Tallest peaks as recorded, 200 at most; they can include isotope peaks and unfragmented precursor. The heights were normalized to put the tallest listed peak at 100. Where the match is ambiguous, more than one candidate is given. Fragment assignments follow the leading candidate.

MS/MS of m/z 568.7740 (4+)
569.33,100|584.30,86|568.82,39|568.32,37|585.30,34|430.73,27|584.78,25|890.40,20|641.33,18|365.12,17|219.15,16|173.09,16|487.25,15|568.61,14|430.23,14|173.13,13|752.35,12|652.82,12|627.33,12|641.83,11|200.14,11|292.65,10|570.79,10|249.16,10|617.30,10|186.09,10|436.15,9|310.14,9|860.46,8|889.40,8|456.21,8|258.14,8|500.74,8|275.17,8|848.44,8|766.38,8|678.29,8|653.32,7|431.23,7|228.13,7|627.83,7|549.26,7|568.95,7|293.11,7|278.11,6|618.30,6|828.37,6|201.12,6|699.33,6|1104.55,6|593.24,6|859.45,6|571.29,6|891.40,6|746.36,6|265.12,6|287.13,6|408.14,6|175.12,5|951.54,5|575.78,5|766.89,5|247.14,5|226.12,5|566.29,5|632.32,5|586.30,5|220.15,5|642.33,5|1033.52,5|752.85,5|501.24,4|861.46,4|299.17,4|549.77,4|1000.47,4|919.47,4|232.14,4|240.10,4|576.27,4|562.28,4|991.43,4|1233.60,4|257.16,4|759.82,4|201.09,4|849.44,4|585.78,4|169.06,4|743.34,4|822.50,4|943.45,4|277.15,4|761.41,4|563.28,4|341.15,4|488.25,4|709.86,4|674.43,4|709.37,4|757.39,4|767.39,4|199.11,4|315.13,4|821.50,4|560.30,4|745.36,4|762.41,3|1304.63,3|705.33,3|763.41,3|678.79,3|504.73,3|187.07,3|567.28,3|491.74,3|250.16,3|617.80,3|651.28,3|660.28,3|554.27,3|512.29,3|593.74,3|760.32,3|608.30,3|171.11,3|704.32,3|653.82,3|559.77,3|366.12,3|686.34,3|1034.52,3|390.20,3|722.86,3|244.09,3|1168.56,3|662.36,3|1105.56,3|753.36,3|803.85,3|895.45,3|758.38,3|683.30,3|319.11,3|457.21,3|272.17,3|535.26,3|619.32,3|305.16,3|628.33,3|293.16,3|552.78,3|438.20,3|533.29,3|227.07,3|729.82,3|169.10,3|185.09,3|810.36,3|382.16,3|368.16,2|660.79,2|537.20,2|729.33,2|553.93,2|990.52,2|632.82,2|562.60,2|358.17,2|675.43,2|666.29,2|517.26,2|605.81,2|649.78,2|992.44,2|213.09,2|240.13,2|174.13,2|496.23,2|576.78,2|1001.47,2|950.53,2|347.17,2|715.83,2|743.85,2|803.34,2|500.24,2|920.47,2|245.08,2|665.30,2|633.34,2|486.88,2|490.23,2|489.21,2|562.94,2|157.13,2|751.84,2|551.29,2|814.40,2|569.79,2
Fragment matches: [(275.17, "y2"), (390.20, "y3"), (487.25, "y4"), (584.30, "y5"), (292.65, "y5++"), (699.33, "y6"), (828.37, "y7"), (991.43, "y8"), (496.23, "y8++"), (358.17, "b3"), (686.34, "b6"), (757.39, "b7"), (814.40, "b8"), (943.45, "b9"), (1000.47, "b10"), (500.74, "b10++"), (549.26, "b11++"), (1168.56, "b12"), (584.78, "b12++"), (641.33, "b13++"), (722.86, "b14++"), (257.16, "y2-H2O"), (258.14, "y2-NH3"), (566.29, "y5-H2O"), (810.36, "y7-H2O"), (226.12, "b2-NH3"), (341.15, "b3-NH3"), (575.78, "b12-H2O++"), (632.32, "b13-H2O++"), (244.09, "int GEG"), (310.14, "int DPP"), (315.13, "int AGEG"), (408.14, "int YED"), (438.20, "int PPDQ"), (293.16, "y5++ iso1"), (488.25, "y4 iso1"), (501.24, "b10++ iso1"), (549.77, "b11++ iso1"), (576.27, "b12-H2O++ iso1"), (576.78, "b12-H2O++ iso2"), (632.82, "b13-H2O++ iso1"), (641.83, "b13++ iso1"), (642.33, "b13++ iso2"), (992.44, "y8 iso1"), (1001.47, "b10 iso1")]
Proposed sequence: KNDKEAAGEGPALYEDPPDQK
Match probability: 0.99
Theoretical neutral mass: 2271.0655 Da; Share of listed intensity explained: 26%; Bond coverage: 15 of 20; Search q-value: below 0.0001; Protein match: DNA repair nuclease/redox regulator APEX1 (APEX1, P27695); Location: 32-52; Protein's organism: Homo sapiens; Precursor neutral mass: 2271.067 Da; Residues the ladder does not order: K1-D3, K4-A6, Q20-K21

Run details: The study covers Homo sapiens and Mus musculus. Proteins were subjected to digestion with trypsin. MS/MS acquired on Q Exactive.